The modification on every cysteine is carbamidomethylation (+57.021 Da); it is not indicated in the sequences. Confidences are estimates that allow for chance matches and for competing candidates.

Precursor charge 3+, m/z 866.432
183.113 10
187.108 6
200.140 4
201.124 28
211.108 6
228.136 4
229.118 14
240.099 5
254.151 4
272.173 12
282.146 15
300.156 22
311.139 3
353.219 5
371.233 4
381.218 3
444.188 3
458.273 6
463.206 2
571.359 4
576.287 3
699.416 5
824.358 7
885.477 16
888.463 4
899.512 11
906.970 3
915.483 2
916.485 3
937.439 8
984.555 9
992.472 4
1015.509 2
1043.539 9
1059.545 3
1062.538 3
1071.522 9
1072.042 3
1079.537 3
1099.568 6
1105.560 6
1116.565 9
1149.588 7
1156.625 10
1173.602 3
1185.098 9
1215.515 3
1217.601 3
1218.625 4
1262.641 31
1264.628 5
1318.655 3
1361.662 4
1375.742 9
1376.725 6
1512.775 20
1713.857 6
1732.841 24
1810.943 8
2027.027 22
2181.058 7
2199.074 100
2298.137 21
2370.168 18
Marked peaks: {"y2": 272.173, "y3": 371.233, "y4": 458.273, "y5": 571.359, "y6": 699.416, "y8": 885.477, "y9": 984.555, "y10": 1099.568, "y11": 1262.641, "y12": 1375.742, "y13": 1512.775, "y16": 1810.943, "y18": 2027.027, "y19^2+": 1071.522, "y20": 2199.074, "y21": 2298.137, "y21^2+": 1149.588, "y22^2+": 1185.098, "b2": 229.118, "b3": 300.156, "y19-H2O^2+": 1062.538, "y20-H2O": 2181.058, "b2-H2O": 211.108, "b3-H2O": 282.146, "b4-H2O": 381.218, "a2": 201.124, "internal-SV": 187.108, "internal-AVG": 228.136}
Possible peptides:
1) EVAVGDSEGQLHIYDVGEQISVPR: 0.99
Chemical formula: C112H177N31O40 | Calculated monoisotopic mass: 2596.2769 Da | Explained intensity: 66% | Bonds covered: 17 of 23 | Measured neutral mass: 2596.274 Da | Stretches of unproven order: E1-V2, S7-E8, G9-L11, G17-E18, P23-R24

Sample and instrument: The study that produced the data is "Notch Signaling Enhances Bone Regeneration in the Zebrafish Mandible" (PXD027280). The material is from Danio rerio. Digestion was done with trypsin. Source instrument: Q Exactive HF. Multiply charged fragments may be listed at their singly charged m/z, since the data were charge-deconvoluted.